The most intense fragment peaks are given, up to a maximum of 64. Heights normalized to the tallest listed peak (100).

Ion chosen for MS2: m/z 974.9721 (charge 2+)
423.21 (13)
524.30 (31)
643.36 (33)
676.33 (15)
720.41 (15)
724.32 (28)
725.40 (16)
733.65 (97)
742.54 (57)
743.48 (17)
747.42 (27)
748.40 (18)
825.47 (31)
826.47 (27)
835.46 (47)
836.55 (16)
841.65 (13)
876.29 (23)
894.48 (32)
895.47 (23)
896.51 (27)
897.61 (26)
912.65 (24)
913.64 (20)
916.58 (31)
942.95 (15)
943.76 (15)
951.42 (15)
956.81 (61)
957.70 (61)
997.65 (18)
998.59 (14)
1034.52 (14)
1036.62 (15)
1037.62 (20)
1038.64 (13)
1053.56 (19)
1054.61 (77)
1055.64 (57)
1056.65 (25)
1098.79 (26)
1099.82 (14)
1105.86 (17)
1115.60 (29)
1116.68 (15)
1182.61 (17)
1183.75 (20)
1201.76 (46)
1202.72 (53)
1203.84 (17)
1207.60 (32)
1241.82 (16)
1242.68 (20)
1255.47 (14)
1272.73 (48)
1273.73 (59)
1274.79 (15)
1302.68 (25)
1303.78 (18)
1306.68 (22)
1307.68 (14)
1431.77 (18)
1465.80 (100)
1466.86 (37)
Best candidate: DASSSDIAFGTATSLTFTR as its M+1 isotope
Estimated confidence: 0.90
Alternatives: n/a
Modified residues: none | Share of listed intensity explained: 32% | Precursor neutral mass: 1947.930 Da (M+1 peak) | Residues whose order the peaks leave open: D1-I7, S14-L15, F17-R19
Interpreted peaks:
423.21,y_3
524.30,y_4
724.32,y_6
825.47,y_7
896.51,y_8
997.65,y_9
1054.61,y_10
1201.76,y_11
1272.73,y_12
676.33,b_7
747.42,b_8
894.48,b_9
951.42,b_10
1036.62,y_10-H2O
1037.62,y_10-NH3
1034.52,b_11-H2O
725.40,y_6 iso1
895.47,b_9 iso1
998.59,y_9 iso1
1038.64,y_10-NH3 iso1
1055.64,y_10 iso1

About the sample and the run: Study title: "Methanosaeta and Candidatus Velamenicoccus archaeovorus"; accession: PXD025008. Experimental condition: run type: fraction series; organism: Methanosaeta and Candidatus Velamenicoccus archaeovorus (enrichment culture); material: cells; medium: methanogenic medium with limonene as carbon source; extract: 10 000 S pellet (10kS cells); fraction: gel slice 01. Digestion of the proteins employed trypsin. Spectra were acquired by CID fragmentation; the instrument was LTQ Orbitrap Velos. Fragment m/z values are accurate only to about 0.5.